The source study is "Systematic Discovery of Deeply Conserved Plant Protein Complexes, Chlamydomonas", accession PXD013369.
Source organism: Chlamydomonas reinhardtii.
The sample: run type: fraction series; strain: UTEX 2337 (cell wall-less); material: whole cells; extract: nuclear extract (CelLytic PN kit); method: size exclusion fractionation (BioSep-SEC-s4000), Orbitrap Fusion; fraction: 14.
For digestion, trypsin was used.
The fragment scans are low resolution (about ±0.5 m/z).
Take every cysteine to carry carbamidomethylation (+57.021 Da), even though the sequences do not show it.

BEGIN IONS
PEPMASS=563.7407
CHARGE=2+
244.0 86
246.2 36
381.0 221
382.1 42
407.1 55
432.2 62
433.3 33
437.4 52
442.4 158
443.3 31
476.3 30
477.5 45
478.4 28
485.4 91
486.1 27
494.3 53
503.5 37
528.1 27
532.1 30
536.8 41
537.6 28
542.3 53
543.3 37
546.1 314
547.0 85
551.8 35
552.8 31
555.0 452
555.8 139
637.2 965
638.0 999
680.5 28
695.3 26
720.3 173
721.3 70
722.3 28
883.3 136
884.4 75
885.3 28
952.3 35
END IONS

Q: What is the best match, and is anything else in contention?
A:
1. DGAYCQWAR, probability 99%

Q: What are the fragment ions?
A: 555.0 = parent-18^2+; 720.3 = y5; 442.4 = y6^2+; 883.3 = y6; 244.0 = b3; 884.4 = y6 13C; 721.3 = y5 13C; 432.2 = y3; 407.1 = b4; 542.3 = y4-18; 246.2 = y2; 952.3 = b8; 695.3 = b6

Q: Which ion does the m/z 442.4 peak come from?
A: m/z 442.4 is labelled y6^2+, which refers to the last 6 residues (YCQWAR), charge 2+.

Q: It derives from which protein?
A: Pherophorin domain-containing protein (CHLRE_14g612633v5, A0A2K3CXE4), residues 139 to 147.

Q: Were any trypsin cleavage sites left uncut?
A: None.

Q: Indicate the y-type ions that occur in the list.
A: y2, y3, y5 and y6.